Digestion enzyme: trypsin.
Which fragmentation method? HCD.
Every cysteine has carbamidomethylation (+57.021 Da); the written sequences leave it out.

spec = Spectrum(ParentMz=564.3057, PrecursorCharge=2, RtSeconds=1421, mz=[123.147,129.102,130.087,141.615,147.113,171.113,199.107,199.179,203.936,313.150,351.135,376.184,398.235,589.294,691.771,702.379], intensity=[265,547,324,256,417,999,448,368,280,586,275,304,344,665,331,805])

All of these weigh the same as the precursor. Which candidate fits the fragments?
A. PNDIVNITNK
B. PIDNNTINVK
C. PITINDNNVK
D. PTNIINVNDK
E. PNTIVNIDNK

PTNIINVNDK, option D.

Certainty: 0.99
Marked peaks:
y1-H2O: 129.102
y1-NH3: 130.087
y1: 147.113
a2: 171.113
b2: 199.107
b3: 313.150
y3: 376.184
y5: 589.294
y6: 702.379